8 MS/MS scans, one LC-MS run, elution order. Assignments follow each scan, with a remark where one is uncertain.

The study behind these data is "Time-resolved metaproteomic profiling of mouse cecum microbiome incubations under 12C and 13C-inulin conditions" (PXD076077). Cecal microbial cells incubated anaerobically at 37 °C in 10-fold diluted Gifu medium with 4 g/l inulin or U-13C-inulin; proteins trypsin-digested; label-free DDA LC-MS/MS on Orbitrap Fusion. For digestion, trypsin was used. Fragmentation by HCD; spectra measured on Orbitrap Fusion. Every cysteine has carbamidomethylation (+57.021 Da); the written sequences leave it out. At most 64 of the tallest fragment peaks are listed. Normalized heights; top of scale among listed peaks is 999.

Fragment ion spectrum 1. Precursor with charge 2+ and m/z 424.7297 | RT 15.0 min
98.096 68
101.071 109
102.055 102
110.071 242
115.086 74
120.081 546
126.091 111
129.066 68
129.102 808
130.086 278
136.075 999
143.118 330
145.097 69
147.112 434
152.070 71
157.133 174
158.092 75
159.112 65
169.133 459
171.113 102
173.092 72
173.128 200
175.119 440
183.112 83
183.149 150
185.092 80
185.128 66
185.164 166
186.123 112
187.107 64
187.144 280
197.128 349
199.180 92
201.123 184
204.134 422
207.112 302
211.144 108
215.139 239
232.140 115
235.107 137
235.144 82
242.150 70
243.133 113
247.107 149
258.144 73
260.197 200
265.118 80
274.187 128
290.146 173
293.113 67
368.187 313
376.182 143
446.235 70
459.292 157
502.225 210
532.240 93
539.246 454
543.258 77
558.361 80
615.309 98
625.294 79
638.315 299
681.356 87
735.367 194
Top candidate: LPVYGDGK 95%
Explained intensity: 39%
Peak annotations:
98.096 68 ?
101.071 109 ?
102.055 102 ?
110.071 242 ?
115.086 74 ?
120.081 546 ?
126.091 111 ?
129.066 68 ?
129.102 808 y1-H2O
130.086 278 y1-NH3
136.075 999 imm. Y
143.118 330 ?
145.097 69 ?
147.112 434 y1
152.070 71 ?
157.133 174 ?
158.092 75 ?
159.112 65 ?
169.133 459 ?
171.113 102 ?
173.092 72 ?
173.128 200 ?
175.119 440 ?
183.112 83 ?
183.149 150 a2
185.092 80 ?
185.128 66 ?
185.164 166 ?
186.123 112 y2-H2O
187.107 64 y2-NH3
187.144 280 ?
197.128 349 ?
199.180 92 ?
201.123 184 ?
204.134 422 y2
207.112 302 ?
211.144 108 b2
215.139 239 ?
232.140 115 ?
235.107 137 ?
235.144 82 ?
242.150 70 ?
243.133 113 ?
247.107 149 ?
258.144 73 ?
260.197 200 ?
265.118 80 ?
274.187 128 ?
290.146 173 ?
293.113 67 ?
368.187 313 y7²⁺
376.182 143 y4
446.235 70 ?
459.292 157 ?
502.225 210 ?
532.240 93 int(PVYGD)
539.246 454 y5
543.258 77 ?
558.361 80 ?
615.309 98 ?
625.294 79 ?
638.315 299 y6
681.356 87 ?
735.367 194 y7

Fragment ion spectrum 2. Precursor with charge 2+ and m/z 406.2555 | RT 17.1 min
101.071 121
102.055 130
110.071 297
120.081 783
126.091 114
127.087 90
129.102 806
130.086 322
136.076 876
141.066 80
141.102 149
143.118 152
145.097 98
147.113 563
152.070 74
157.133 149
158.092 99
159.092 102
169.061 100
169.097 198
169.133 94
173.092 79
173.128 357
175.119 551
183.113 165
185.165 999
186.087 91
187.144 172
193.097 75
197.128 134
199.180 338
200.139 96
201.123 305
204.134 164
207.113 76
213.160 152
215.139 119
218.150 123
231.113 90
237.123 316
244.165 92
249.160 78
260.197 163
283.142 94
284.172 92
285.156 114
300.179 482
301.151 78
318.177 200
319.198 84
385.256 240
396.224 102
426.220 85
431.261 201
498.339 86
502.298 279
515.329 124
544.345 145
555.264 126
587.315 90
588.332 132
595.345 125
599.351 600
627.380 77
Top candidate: VIPALNGK 95%
Explained intensity: 37%
Peak annotations:
101.071 121 ?
102.055 130 ?
110.071 297 ?
120.081 783 ?
126.091 114 ?
127.087 90 ?
129.102 806 y1-H2O
130.086 322 y1-NH3
136.076 876 ?
141.066 80 ?
141.102 149 ?
143.118 152 ?
145.097 98 ?
147.113 563 y1
152.070 74 ?
157.133 149 ?
158.092 99 ?
159.092 102 ?
169.061 100 ?
169.097 198 ?
169.133 94 ?
173.092 79 ?
173.128 357 ?
175.119 551 ?
183.113 165 ?
185.165 999 a2
186.087 91 ?
187.144 172 ?
193.097 75 ?
197.128 134 ?
199.180 338 ?
200.139 96 ?
201.123 305 ?
204.134 164 y2
207.113 76 ?
213.160 152 b2
215.139 119 ?
218.150 123 ?
231.113 90 ?
237.123 316 ?
244.165 92 ?
249.160 78 ?
260.197 163 ?
283.142 94 ?
284.172 92 ?
285.156 114 int(LNG)
300.179 482 y6²⁺
301.151 78 y3-NH3
318.177 200 y3
319.198 84 ?
385.256 240 ?
396.224 102 int(PALN)
426.220 85 ?
431.261 201 y4
498.339 86 ?
502.298 279 y5
515.329 124 ?
544.345 145 ?
555.264 126 ?
587.315 90 ?
588.332 132 ?
595.345 125 ?
599.351 600 y6
627.380 77 ?

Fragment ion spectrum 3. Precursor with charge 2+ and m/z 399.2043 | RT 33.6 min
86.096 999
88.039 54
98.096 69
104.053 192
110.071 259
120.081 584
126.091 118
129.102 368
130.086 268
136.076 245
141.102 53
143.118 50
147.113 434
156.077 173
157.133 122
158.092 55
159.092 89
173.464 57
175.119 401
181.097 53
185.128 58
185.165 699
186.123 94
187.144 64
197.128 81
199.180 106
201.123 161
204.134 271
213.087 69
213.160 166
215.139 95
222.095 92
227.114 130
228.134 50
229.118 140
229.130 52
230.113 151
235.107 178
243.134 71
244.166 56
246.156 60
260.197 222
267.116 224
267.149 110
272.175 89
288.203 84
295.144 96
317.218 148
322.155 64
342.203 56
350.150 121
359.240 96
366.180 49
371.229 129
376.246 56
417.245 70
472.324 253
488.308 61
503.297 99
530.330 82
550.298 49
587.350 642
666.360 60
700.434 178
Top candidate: no peptide assigned

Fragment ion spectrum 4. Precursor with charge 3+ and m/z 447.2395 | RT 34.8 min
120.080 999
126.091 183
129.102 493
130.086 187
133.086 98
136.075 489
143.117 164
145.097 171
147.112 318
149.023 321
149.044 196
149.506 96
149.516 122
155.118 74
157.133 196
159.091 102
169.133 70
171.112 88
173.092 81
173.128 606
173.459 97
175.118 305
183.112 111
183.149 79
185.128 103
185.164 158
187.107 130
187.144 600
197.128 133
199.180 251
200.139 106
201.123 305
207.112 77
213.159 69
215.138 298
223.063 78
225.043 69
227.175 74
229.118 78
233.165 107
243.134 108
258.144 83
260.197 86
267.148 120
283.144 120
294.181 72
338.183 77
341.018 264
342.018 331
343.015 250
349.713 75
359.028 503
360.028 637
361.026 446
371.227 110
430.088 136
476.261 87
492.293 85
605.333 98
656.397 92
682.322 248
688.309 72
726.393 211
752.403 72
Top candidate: no reliable match

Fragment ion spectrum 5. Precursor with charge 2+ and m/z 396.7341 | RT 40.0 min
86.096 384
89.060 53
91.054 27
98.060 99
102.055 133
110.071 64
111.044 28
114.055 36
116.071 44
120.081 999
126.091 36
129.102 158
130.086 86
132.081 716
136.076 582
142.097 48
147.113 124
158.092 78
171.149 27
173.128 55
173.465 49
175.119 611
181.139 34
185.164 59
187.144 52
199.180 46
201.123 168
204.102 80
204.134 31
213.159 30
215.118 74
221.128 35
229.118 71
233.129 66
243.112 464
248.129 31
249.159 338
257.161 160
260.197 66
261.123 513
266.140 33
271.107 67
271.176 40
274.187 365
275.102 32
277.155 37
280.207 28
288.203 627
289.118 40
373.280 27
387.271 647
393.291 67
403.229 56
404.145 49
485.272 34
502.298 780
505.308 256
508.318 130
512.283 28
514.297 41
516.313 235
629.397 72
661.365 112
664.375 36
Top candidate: none found

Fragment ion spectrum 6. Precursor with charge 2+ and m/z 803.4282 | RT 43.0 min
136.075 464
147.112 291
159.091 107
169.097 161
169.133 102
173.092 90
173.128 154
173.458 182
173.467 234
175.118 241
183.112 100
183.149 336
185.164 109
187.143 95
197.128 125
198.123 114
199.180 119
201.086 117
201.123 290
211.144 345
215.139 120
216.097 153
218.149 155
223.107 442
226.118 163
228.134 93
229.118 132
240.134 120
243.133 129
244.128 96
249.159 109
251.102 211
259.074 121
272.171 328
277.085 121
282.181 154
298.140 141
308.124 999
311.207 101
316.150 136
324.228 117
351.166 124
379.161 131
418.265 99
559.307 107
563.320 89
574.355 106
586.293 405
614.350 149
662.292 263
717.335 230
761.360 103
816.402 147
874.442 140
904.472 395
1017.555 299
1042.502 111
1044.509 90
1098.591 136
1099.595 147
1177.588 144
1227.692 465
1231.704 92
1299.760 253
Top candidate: no peptide assigned

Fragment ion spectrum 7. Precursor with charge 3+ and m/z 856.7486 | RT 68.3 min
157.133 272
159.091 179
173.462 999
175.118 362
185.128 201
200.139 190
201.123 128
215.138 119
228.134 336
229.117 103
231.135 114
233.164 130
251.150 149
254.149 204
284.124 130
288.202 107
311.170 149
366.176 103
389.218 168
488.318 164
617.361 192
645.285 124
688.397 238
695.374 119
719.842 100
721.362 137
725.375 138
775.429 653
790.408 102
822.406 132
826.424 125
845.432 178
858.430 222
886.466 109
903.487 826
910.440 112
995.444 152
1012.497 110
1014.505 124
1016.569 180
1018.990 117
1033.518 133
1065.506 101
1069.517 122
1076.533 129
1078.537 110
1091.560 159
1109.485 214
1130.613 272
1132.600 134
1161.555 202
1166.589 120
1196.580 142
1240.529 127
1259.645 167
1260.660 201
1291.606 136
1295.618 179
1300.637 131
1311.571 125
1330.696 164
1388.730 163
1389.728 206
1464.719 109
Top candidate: no peptide assigned

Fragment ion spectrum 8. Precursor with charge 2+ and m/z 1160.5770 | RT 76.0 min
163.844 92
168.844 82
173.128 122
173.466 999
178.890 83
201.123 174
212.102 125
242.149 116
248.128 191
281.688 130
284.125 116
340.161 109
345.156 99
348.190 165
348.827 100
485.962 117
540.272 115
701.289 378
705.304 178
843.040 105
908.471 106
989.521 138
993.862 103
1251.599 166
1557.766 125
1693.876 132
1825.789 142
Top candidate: unidentified